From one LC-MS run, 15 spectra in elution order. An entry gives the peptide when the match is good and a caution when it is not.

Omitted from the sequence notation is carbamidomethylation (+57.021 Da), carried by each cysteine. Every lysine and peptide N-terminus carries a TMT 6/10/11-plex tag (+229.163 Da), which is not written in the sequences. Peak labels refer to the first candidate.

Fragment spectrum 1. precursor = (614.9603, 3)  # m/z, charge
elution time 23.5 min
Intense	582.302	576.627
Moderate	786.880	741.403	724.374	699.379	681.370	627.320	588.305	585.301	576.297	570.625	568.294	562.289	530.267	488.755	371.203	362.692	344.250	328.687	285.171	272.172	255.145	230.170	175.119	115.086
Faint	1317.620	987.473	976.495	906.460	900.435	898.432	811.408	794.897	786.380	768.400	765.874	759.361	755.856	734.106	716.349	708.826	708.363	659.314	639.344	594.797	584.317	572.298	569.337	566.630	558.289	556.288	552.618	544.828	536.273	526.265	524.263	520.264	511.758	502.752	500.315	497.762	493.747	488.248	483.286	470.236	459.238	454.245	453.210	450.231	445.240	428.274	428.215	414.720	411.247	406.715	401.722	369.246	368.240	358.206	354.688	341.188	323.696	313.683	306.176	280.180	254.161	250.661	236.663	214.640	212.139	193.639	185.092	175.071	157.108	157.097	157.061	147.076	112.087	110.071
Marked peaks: y1 +R = 175.12; y2 +P = 272.17; y3 +R = 428.27; y3 2+ = 214.64; y6 +PSE = 741.40; y6 2+ = 371.20; y7 2+ +S = 414.72; b1 2+ +R = 193.64; b2 +N = 500.32; b2 2+ = 250.66; y1-H2O = 157.11; y2-H2O = 254.16; y2-NH3 = 255.15; y3-NH3 = 411.25; y5-NH3 = 627.32; y6-NH3 = 724.37; y6-NH3 2+ = 362.69; y7-NH3 = 811.41; y8-NH3 = 898.43; b2-NH3 = 483.29; b3-H3PO4 = 569.34; b3-H3PO4 2+ = 285.17; b4-H3PO4 2+ = 328.69; b7-H3PO4 2+ = 459.24; b8-H3PO4 2+ = 502.75; b10-H3PO4 2+ = 594.80; b11-H3PO4 = 1317.62; b11-H3PO4 2+ = 659.31; precursor-H3PO4 3+ = 582.30; internal PSER = 470.24; Imm-R-NH3 = 112.09; whole tag = 230.17
Plausible peptides:
1) RNS(ph)SSSSSPSERPR (strong)
2) RNSS(ph)SSSSPSERPR (very weak)
Positional isomers that this scan does not fully resolve.
Molecular formula: C66[13C]4H121N25[15N]O30P | Intensity explained: 39% | Measured neutral mass: 1841.859 Da

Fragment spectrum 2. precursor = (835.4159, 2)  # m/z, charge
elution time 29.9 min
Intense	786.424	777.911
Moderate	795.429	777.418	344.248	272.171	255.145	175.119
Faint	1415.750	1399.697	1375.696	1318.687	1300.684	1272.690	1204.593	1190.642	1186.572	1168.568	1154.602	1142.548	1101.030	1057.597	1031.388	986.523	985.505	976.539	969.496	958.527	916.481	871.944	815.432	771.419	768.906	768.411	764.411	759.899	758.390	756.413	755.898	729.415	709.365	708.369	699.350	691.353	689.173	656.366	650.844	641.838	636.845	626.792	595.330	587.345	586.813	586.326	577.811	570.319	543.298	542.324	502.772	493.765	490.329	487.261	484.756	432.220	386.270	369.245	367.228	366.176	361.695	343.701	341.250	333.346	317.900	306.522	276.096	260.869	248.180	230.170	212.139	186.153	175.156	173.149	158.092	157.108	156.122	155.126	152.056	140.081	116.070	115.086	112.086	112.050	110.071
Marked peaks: y1 +R = 175.12; y2 +P = 272.17; y4 +SQ = 487.26; y5 +V = 586.33; y7 +TQ = 815.43; y8 +T = 916.48; b1 +R = 386.27; b3 +SN = 587.35; y1-H2O = 157.11; y1-NH3 = 158.09; y2-NH3 = 255.15; y9-H3PO4 = 985.51; y11-H3PO4 = 1186.57; b3-NH3 = 570.32; b4-H3PO4 = 656.37; b7-H3PO4 = 986.52; b7-H3PO4 2+ = 493.77; b8-H3PO4 2+ = 543.30; b9-H3PO4 2+ = 586.81; b9-H2O 2+ = 626.79; b10-H3PO4 = 1300.68; b10-H3PO4 2+ = 650.84; precursor-H3PO4 2+ = 786.42; Imm-R-NH3 = 112.09; whole tag = 230.17
Plausible peptides:
1) RSNS(ph)TTQVSQPR (very strong)
Molecular formula: C61[13C]4H114N22[15N]O26P | Intensity explained: 43% | Measured neutral mass: 1668.817 Da

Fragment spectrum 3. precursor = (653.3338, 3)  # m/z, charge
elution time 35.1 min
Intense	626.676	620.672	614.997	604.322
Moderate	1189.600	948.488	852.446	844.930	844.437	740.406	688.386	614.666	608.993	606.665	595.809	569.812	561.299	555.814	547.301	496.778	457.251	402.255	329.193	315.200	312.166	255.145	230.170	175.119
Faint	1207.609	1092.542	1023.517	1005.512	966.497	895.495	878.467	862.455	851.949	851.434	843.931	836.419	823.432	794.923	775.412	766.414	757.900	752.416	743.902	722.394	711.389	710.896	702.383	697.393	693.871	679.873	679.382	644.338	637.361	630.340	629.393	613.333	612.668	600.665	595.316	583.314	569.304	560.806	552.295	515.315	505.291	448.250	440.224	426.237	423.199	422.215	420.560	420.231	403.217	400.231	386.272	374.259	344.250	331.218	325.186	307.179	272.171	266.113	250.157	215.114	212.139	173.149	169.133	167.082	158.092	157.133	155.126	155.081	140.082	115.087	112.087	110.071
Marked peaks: y1 +R = 175.12; y2 +P = 272.17; y3 +G = 329.19; y4 +Q = 457.25; b1 +R = 386.27; b2 +E = 515.32; b7 2+ = 505.29; b8 2+ +E = 569.81; y1-NH3 = 158.09; y2-NH3 = 255.15; y3-NH3 = 312.17; y4-NH3 = 440.22; y7-H3PO4 = 722.39; y8-H3PO4 = 851.43; y9-H3PO4 = 948.49; y10-H3PO4 = 1005.51; y11-H3PO4 = 1092.54; y12-H3PO4 = 1189.60; b6-NH3 = 895.50; b6-NH3 2+ = 448.25; b7-NH3 2+ = 496.78; b8-H2O 2+ = 560.81; b8-NH3 2+ = 561.30; b9-H3PO4 2+ = 604.32; b11-H3PO4 2+ = 702.38; b12-H3PO4 2+ = 766.41; b13-H3PO4 2+ = 794.92; precursor-H3PO4 3+ = 620.67; internal PVQ = 325.19; Imm-R-NH3 = 112.09; whole tag = 230.17
Plausible peptides:
1) RERPSGPES(ph)PVQGPR (very strong)
Molecular formula: C76[13C]4H134N26[15N]O28P | Intensity explained: 39% | Measured neutral mass: 1956.980 Da

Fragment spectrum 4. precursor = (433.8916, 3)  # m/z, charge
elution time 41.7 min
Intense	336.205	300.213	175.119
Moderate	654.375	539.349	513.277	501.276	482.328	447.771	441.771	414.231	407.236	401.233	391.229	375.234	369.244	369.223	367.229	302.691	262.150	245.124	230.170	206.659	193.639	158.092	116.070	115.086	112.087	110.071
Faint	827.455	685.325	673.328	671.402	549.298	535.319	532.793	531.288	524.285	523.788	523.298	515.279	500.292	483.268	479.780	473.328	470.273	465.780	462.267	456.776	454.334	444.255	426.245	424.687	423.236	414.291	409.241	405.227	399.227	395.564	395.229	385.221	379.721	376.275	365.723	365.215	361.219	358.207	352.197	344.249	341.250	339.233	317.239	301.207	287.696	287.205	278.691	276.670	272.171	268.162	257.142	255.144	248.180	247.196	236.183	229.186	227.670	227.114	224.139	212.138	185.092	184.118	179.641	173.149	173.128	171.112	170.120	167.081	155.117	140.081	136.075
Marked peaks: y1 +R = 175.12; y2 +S = 262.15; y3 +L = 375.23; b1 2+ +R = 193.64; b3 2+ +LG = 278.69; b4 +D = 671.40; b4 2+ = 336.21; b5 2+ +S = 379.72; y1-NH3 = 158.09; y2-NH3 = 245.12; y3-NH3 = 358.21; y4-H3PO4 = 444.26; y5-H3PO4 = 531.29; b2-NH3 = 482.33; b3-NH3 = 539.35; b4-NH3 = 654.38; b6-H3PO4 = 827.46; b6-H3PO4 2+ = 414.23; precursor-H3PO4 3+ = 401.23; Imm-R-NH3 = 112.09; whole tag = 230.17
Plausible peptides:
1) RLGDSS(ph)LSR (strong)
2) RLGDS(ph)SLSR (very weak)
Positional isomers that this scan does not fully resolve.
Molecular formula: C47[13C]4H92N16[15N]O20P | Intensity explained: 39% | Measured neutral mass: 1298.653 Da

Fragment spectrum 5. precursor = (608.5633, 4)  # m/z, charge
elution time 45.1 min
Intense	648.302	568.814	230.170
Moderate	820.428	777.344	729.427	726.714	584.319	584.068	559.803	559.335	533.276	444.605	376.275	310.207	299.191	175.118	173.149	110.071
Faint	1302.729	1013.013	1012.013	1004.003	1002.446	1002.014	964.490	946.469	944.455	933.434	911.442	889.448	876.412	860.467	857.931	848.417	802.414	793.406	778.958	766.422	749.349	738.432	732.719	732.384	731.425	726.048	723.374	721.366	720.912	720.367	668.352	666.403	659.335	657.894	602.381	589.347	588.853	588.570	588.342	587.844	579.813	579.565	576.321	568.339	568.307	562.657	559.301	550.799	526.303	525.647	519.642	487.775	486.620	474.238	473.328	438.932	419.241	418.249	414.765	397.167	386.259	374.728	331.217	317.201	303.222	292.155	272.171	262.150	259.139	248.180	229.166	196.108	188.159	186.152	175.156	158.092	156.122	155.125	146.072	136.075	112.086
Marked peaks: y1 +K = 376.28; y3 2+ +SR = 310.21; y4 2+ +E = 374.73; y7 2+ +PKE = 666.40; y7 3+ = 444.61; b1 +T = 331.22; b2 +S = 418.25; b3 +D = 533.28; b4 +D = 648.30; b5 +E = 777.34; b6 +V = 876.41; b7 +G = 933.43; y3-NH3 = 602.38; y4-NH3 = 731.43; y5-NH3 = 860.47; y7-NH3 2+ = 657.89; y9-H3PO4 2+ = 729.43; y10-H3PO4 2+ = 778.96; y14-H3PO4 2+ = 1002.01; b8-H3PO4 = 1002.45; b11-H3PO4 2+ = 793.41; b12-H3PO4 2+ = 857.93; a1 = 303.22; a5 = 749.35; a6 = 848.42; precursor-H3PO4 4+ = 584.07; Imm-R-NH3 = 112.09; whole tag = 230.17; precursor-H3PO4 4+ 13C = 584.32
Plausible peptides:
1) TSDDEVGS(ph)PKEESRK (very strong)
Molecular formula: C90[13C]12H171N23[15N]3O39P | Intensity explained: 44% | Measured neutral mass: 2430.224 Da

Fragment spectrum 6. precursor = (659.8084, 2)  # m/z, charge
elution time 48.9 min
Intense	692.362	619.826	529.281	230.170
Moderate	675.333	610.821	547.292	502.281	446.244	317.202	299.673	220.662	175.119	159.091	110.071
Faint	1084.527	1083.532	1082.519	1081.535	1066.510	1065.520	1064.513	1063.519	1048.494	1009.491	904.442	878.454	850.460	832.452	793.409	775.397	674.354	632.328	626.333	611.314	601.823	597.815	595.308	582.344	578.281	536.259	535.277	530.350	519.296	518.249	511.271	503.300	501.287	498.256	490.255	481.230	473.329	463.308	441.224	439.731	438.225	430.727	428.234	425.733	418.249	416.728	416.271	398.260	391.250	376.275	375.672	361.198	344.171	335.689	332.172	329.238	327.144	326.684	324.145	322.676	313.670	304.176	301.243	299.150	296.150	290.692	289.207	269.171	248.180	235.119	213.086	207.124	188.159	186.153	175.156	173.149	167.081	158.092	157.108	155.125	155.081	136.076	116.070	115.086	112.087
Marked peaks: y1 +R = 175.12; y2 +W = 361.20; y3 +H = 498.26; y4 +P = 595.31; y5 +P = 692.36; b1 +S = 317.20; b2 +E = 446.24; y1-H2O = 157.11; y1-NH3 = 158.09; y2-NH3 = 344.17; y3-NH3 = 481.23; y4-NH3 = 578.28; y5-NH3 = 675.33; y6-H3PO4 = 775.40; y7-H3PO4 = 904.44; b2-H2O = 428.23; b3-H3PO4 = 529.28; b4-H3PO4 = 626.33; b6-H3PO4 2+ = 430.73; a1 = 289.21; a2 = 418.25; precursor-H3PO4 2+ = 610.82; internal PH-CO = 207.12; internal PH = 235.12; internal HW-CO = 296.15; internal HW = 324.15; internal PPH = 332.17; internal PPHW = 518.25; Imm-H = 110.07; Imm-R-NH3 = 112.09; Imm-W = 159.09; whole tag = 230.17
Plausible peptides:
1) SET(ph)PPHWR (very strong)
Molecular formula: C53[13C]4H85N15[15N]O18P | Intensity explained: 54% | Measured neutral mass: 1317.602 Da

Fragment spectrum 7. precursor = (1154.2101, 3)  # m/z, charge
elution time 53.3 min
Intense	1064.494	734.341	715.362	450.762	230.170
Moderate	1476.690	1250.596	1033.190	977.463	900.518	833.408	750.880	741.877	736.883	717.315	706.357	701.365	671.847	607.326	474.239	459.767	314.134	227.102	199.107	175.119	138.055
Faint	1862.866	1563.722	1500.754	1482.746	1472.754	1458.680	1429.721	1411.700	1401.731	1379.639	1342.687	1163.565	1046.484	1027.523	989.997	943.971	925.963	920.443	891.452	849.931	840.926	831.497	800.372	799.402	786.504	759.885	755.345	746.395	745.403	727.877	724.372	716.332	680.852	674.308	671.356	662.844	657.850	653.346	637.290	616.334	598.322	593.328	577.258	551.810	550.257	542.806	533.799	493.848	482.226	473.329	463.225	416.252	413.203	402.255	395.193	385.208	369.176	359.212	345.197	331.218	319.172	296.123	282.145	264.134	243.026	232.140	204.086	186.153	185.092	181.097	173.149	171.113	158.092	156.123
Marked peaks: y1 +R = 175.12; y2 +G = 232.14; y3 +S = 319.17; y5 +GS = 463.23; y6 +S = 550.26; y7 +S = 637.29; y8 +P = 734.34; y9 +V = 833.41; y10 +S = 920.44; y11 +G = 977.46; y12 +S = 1064.49; y13 +V = 1163.57; y14 +S = 1250.60; y15 +E = 1379.64; y16 +P = 1476.69; y17 +S = 1563.72; y20 +PTT = 1862.87; b1 +E = 359.21; b2 +D = 474.24; b3 +K = 831.50; b3 2+ = 416.25; y1-NH3 = 158.09; y8-H2O = 716.33; y8-NH3 = 717.32; y12-H2O = 1046.48; y16-H2O = 1458.68; b4-H3PO4 = 900.52; b4-H3PO4 2+ = 450.76; b6-H3PO4 2+ = 542.81; b7-H3PO4 2+ = 607.33; b8-H3PO4 = 1342.69; b8-H3PO4 2+ = 671.85; b9-H3PO4 = 1429.72; b9-H3PO4 2+ = 715.36; b9-H2O 2+ = 755.35; b10-H3PO4 = 1500.75; b10-H3PO4 2+ = 750.88; b11-H3PO4 2+ = 799.40; b12-H3PO4 2+ = 849.93; b14-H3PO4 2+ = 943.97; a1 = 331.22; internal PT-CO = 171.11; internal PT-H2O = 181.10; internal PS = 185.09; internal PT = 199.11; internal PE = 227.10; internal PSE-H2O = 296.12; internal PSE = 314.13; internal PESV = 413.20; whole tag = 230.17
Plausible peptides:
1) EDKS(ph)PSEESAPTTSPESVSGSVPSSGSSGR (moderate)
2) EDKSPS(ph)EESAPTTSPESVSGSVPSSGSSGR (very weak)
Positional isomers that this scan does not fully resolve.
Measured neutral mass: 3459.608 Da

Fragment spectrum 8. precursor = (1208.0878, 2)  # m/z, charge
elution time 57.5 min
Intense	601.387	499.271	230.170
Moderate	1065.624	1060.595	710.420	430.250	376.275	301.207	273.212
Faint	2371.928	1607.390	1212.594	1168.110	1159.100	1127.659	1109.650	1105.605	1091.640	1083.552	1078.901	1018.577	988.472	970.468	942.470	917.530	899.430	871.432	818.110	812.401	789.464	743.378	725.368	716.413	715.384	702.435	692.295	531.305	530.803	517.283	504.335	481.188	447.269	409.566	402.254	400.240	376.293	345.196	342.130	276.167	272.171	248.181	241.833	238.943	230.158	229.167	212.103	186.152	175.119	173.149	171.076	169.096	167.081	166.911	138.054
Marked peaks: y1 +K = 376.28; y2 +Q = 504.34; y3 +P = 601.39; y4 +T = 702.44; y5 +S = 789.46; y6 +Q = 917.53; y7 +T = 1018.58; y8 +S = 1105.61; b1 +A = 301.21; b2 +E = 430.25; b3 +S = 517.28; b5 +PE = 743.38; b3-H2O = 499.27; b5-H2O = 725.37; b6-H3PO4 = 812.40; b7-H3PO4 = 899.43; b8-H3PO4 = 970.47; b9-H3PO4 = 1083.55; b10-H3PO4 = 1212.59; a1 = 273.21; a2 = 402.25; a5 = 715.38; precursor-H3PO4 2+ = 1159.10; whole tag = 230.17
Plausible peptides:
1) AESPES(ph)SAIESTQSTPQK (moderate)
2) AESPESS(ph)AIESTQSTPQK (very weak)
Positional isomers that this scan does not fully resolve.
Measured neutral mass: 2414.161 Da

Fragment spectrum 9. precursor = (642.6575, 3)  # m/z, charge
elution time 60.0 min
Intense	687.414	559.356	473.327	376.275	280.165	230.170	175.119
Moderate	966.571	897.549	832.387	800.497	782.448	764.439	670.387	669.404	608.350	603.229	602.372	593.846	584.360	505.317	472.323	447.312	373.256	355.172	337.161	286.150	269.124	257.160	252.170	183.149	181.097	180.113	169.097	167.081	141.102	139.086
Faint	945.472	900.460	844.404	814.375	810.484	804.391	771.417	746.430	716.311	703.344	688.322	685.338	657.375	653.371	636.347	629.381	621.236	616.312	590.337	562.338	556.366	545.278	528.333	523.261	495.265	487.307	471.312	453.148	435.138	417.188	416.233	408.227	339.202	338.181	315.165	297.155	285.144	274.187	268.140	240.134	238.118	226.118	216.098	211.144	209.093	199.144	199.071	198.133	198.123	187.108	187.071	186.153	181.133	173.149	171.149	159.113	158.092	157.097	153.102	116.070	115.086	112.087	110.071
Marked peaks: y1 +K = 376.28; y2 +E = 505.32; y3 +P = 602.37; b3 +LGA = 471.31; b4 +G = 528.33; b5 +E = 657.38; b7 +GG = 771.42; b8 +E = 900.46; y2-H2O = 487.31; y3-H2O = 584.36; a5 = 629.38; whole tag = 230.17
Plausible peptides:
1) LGAGEGGEASVS(ph)PEK (moderate)
2) LGAGEGGEAS(ph)VSPEK (very weak)
Positional isomers that this scan does not fully resolve.
Measured neutral mass: 1924.951 Da

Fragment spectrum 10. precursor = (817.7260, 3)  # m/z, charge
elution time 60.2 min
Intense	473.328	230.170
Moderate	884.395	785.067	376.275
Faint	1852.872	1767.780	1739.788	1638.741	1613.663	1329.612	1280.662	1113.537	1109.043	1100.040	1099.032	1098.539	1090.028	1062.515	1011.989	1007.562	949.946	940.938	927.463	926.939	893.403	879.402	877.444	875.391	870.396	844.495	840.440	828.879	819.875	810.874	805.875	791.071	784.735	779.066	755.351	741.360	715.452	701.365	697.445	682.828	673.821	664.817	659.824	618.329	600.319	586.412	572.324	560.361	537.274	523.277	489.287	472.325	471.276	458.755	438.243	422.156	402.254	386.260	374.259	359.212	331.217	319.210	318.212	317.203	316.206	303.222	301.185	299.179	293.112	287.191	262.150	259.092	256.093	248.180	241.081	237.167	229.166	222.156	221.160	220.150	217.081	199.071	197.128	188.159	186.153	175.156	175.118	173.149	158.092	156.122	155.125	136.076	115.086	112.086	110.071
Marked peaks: y1 +K = 376.28; y2 +P = 473.33; y2 2+ = 237.17; y3 +I = 586.41; y4 +E = 715.45; y5 +E = 844.50; y6 +Y = 1007.56; y9 +GSE = 1280.66; b1 +T = 331.22; b2 +A = 402.25; b3 +S = 489.29; b4 +E = 618.33; b6 2+ +TR = 438.24; y4-H2O = 697.45; y16-H3PO4 2+ = 1011.99; b3-H2O = 471.28; b4-H2O = 600.32; b5-H2O = 701.37; b8-H3PO4 2+ = 537.27; b11-H3PO4 2+ = 673.82; b12-H3PO4 2+ = 755.35; b13-H3PO4 = 1638.74; b13-H3PO4 2+ = 819.88; b14-H3PO4 = 1767.78; b14-H3PO4 2+ = 884.40; b15-H3PO4 2+ = 940.94; a1 = 303.22; a2 = 374.26; precursor-H3PO4 3+ = 785.07; internal SE-H2O = 199.07; internal SE = 217.08; internal EE-H2O = 241.08; internal EE = 259.09; internal EY = 293.11; internal EYE = 422.16; Imm-R-NH3 = 112.09; Imm-Y = 136.08; whole tag = 230.17
Plausible peptides:
1) TASETRS(ph)EGSEYEEIPK (moderate)
2) TASET(ph)RSEGSEYEEIPK (very weak)
Positional isomers that this scan does not fully resolve.
Measured neutral mass: 2450.156 Da

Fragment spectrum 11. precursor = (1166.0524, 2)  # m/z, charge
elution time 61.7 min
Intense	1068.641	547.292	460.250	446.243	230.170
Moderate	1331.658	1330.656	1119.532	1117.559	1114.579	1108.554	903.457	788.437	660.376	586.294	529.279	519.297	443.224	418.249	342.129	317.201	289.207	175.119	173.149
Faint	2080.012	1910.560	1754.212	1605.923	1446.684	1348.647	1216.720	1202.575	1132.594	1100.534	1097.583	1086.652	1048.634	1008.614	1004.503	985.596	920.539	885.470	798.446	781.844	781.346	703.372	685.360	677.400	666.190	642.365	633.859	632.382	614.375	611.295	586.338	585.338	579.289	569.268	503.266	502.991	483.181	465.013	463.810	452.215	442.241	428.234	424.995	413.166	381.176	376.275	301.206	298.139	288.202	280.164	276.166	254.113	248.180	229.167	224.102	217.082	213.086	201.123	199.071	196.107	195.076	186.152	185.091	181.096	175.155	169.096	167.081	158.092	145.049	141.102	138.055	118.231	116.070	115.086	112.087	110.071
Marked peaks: y1 +R = 175.12; y2 +T = 276.17; y4 +PS = 460.25; b1 +S = 317.20; b2 +E = 446.24; b3 +T = 547.29; b4 +I = 660.38; b5 +Q = 788.44; b6 +D = 903.46; b7 +T = 1004.50; b8 +D = 1119.53; b10 +TQ = 1348.65; y1-NH3 = 158.09; y4-H2O = 442.24; y4-NH3 = 443.22; y6-H3PO4 = 586.29; y7-H3PO4 = 685.36; y8-H3PO4 = 798.45; y9-H3PO4 = 885.47; y11-H3PO4 = 1114.58; b2-H2O = 428.23; b3-H2O = 529.28; b4-H2O = 642.37; b9-H2O = 1202.58; a1 = 289.21; a2 = 418.25; a3 = 519.30; a4 = 632.38; internal PS-H2O = 167.08; internal PS = 185.09; internal DT-H2O = 199.07; internal SL = 201.12; internal DT = 217.08; Imm-R-NH3 = 112.09; whole tag = 230.17
Plausible peptides:
1) SETIQDTDTQSLVGS(ph)PSTR (very strong)
Molecular formula: C89[13C]4H157N25[15N]O41P | Intensity explained: 54% | Measured neutral mass: 2330.090 Da

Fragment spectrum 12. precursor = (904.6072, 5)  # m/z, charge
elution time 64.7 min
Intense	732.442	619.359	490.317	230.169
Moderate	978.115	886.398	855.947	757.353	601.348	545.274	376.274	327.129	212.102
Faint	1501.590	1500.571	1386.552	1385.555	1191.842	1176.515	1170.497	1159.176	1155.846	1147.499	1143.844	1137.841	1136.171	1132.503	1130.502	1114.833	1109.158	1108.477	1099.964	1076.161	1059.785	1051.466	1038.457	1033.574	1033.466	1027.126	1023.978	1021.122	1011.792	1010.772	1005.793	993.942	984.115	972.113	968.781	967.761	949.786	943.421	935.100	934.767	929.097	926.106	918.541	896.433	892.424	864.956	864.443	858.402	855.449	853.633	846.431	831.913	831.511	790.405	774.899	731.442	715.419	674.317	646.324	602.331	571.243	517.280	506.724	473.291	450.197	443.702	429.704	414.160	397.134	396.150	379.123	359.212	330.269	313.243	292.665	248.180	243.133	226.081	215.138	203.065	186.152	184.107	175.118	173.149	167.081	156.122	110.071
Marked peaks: y1 +K = 376.27; y2 +N = 490.32; y3 +E = 619.36; y4 +L = 732.44; y5 +V = 831.51; y6 +S = 918.54; y7 +D = 1033.57; b1 +E = 359.21; b3 +GE = 545.27; b4 +E = 674.32; y2-NH3 = 473.29; y3-H2O = 601.35; y3-NH3 = 602.33; y4-NH3 = 715.42; b5-H3PO4 = 757.35; b6-H3PO4 = 886.40; b7-H3PO4 = 943.42; a4 = 646.32; precursor 4+ = 1130.50; internal PN-CO = 184.11; internal DS = 203.07; internal PN = 212.10; internal LE-CO = 215.14; internal LE = 243.13; internal PND = 327.13; internal PNDS = 414.16; whole tag = 230.17
Plausible peptides:
1) EGEET(ph)EGS(ph)EEDDKENDKTEEM(ox)PNDSVLENK (weak)
2) EGEET(ph)EGSEEDDKENDKT(ph)EEM(ox)PNDSVLENK (very weak)
Positional isomers that this scan does not fully resolve.
Measured neutral mass: 4518.000 Da

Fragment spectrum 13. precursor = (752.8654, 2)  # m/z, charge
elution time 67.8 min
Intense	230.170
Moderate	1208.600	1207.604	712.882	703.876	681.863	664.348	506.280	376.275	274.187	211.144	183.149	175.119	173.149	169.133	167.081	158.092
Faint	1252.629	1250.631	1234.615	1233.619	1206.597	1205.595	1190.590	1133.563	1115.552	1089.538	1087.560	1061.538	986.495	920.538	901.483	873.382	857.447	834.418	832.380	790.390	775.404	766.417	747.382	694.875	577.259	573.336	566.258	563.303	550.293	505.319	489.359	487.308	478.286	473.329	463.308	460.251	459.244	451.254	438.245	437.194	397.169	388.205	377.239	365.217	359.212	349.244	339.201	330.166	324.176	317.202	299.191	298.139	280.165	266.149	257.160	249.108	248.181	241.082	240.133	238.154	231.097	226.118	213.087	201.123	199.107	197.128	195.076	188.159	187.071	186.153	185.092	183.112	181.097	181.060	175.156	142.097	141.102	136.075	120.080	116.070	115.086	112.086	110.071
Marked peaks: y1 +R = 175.12; y2 +V = 274.19; y4 +GE = 460.25; y5 +L = 573.34; b1 +F = 377.24; b2 +E = 506.28; b3 +G = 563.30; b4 +T = 664.35; y1-NH3 = 158.09; y2-NH3 = 257.16; b5-H2O = 747.38; b6-H3PO4 = 834.42; b9-H3PO4 = 1133.56; a1 = 349.24; a2 = 478.29; precursor-H3PO4 2+ = 703.88; Imm-R-NH3 = 112.09; Imm-F = 120.08; whole tag = 230.17
Plausible peptides:
1) FEGTTS(ph)LGEVR (weak)
2) FEGTT(ph)SLGEVR (weak)
Positional isomers that this scan does not fully resolve.
Measured neutral mass: 1503.716 Da

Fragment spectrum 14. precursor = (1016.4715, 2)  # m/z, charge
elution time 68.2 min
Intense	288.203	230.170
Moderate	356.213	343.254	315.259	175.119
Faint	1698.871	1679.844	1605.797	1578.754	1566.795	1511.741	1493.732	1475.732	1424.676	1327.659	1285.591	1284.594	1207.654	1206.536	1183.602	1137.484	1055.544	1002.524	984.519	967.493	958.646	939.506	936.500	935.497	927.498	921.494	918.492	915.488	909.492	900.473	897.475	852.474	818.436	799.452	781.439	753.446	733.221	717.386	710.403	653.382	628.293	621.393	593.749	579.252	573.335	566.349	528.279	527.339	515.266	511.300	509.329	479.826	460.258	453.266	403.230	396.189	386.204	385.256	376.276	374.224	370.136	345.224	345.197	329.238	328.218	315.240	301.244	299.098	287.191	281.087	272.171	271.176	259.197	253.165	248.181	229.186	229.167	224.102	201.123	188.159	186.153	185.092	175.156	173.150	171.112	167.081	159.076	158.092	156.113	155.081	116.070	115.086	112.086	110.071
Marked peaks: y1 +R = 175.12; y2 +I = 288.20; y3 +D = 403.23; y5 +AV = 573.34; y7 +GS = 717.39; y8 +T = 818.44; y9 +P = 915.49; b1 +L = 343.25; y1-NH3 = 158.09; y2-NH3 = 271.18; y3-NH3 = 386.20; y9-H2O = 897.48; y10-H3PO4 = 984.52; y11-H3PO4 = 1055.54; y11-H3PO4 2+ = 528.28; y13-H3PO4 = 1183.60; y15-H3PO4 = 1327.66; b3-H3PO4 = 509.33; b4-H3PO4 = 566.35; b5-H3PO4 = 653.38; b6-H3PO4 = 710.40; b7-H3PO4 = 781.44; b8-H3PO4 = 852.47; a1 = 315.26; internal TG = 159.08; internal AV = 171.11; Imm-R-NH3 = 112.09; whole tag = 230.17
Plausible peptides:
1) LPS(ph)GSGAAS(ph)PTGSAVDIR (moderate)
2) LPSGS(ph)GAAS(ph)PTGSAVDIR (very weak)
Positional isomers that this scan does not fully resolve.
Measured neutral mass: 2030.928 Da

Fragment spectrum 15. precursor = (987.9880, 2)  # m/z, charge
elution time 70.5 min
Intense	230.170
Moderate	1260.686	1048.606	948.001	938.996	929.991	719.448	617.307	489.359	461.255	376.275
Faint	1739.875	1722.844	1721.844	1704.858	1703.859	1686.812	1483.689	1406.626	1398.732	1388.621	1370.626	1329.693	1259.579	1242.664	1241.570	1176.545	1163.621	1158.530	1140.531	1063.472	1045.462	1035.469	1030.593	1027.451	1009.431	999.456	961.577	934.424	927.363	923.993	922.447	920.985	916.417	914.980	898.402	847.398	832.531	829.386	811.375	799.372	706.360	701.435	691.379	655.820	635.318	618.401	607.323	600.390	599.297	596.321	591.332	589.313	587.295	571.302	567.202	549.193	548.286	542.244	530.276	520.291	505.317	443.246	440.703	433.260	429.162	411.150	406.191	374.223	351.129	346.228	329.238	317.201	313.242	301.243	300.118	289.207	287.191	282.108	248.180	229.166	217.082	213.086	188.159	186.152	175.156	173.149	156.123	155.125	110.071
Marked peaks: y1 +K = 376.28; y2 +L = 489.36; y3 +E = 618.40; y4 +T = 719.45; y5 +I = 832.53; y6 +E = 961.58; y7 +S = 1048.61; y9 +PD = 1260.69; b1 +S = 317.20; b2 +G = 374.22; b3 +S = 461.26; b4 +S = 548.29; b7 +S(ph)PD = 927.36; y3-H2O = 600.39; y4-H2O = 701.44; y7-H2O = 1030.59; y9-H2O = 1242.66; b3-H2O = 443.25; b4-H2O = 530.28; b5-H3PO4 = 617.31; b7-H3PO4 = 829.39; b8-H3PO4 = 916.42; b9-H3PO4 = 1045.46; a1 = 289.21; a2 = 346.23; a3 = 433.26; a4 = 520.29; precursor-H3PO4 2+ = 939.00; internal PD = 213.09; internal SE = 217.08; internal PDS-H2O = 282.11; internal PDS = 300.12; internal PDSE = 429.16; internal PDSEI = 542.24; whole tag = 230.17
Plausible peptides:
1) SGSSS(ph)PDSEITELK (very strong)
Molecular formula: C74[13C]8H138N17[15N]2O34P | Intensity explained: 60% | Measured neutral mass: 1973.961 Da

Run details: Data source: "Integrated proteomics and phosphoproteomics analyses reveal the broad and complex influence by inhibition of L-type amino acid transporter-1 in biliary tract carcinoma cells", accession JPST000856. The sample was prepared from Homo sapiens. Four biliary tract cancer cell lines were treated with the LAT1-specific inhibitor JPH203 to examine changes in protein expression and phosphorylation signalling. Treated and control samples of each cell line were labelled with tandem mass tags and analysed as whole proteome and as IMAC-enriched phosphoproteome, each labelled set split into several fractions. Sample details: strain: HuCCT1; material: biliary tract cancer cells; extract: IMAC phosphopeptide enrichment. Proteolysis: trypsin. For these measurements the instrument was Q Exactive.